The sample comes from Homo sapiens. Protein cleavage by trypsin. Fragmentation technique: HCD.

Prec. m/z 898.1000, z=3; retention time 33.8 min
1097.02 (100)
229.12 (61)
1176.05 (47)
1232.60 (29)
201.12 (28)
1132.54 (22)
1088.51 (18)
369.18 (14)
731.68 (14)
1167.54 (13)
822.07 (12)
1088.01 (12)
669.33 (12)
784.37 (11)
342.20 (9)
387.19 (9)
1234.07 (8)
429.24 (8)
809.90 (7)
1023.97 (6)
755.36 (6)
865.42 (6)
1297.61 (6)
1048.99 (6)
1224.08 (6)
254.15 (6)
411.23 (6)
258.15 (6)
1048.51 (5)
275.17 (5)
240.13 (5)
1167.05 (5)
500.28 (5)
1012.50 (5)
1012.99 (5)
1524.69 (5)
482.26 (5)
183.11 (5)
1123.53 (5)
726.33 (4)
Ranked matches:
* VEISAPSNFEHRVHTGFDQHEQK: probable
Molecular formula: C117H174N36O38
Theoretical neutral mass: 2691.2790 Da
From protein: Serine/threonine-protein kinase PAK 4 (PAK4, O96013)
Order not shown by the fragments: V1-E2, S7-E10, H11-F17, Q19-E21, Q22-K23
Peak labels: 201.12 a2, 229.12 b2, 258.15 y2-NH3, 275.17 y2, 342.20 b3, 387.19 y3-NH3, 411.23 b4-H2O, 429.24 b4, 482.26 b5-H2O, 500.28 b5, 669.33 y5, 784.37 y6, 809.90 y13^2+, 822.07 y21^3+, 865.42 y14-H2O^2+, 1012.50 b18^2+, 1048.51 y17^2+, 1088.01 y18-H2O^2+, 1088.51 y18-NH3^2+, 1097.02 y18^2+, 1123.53 y19-H2O^2+, 1132.54 y19^2+, 1167.05 y20-H2O^2+, 1167.54 y20-NH3^2+, 1176.05 y20^2+, 1224.08 y21-NH3^2+, 1232.60 y21^2+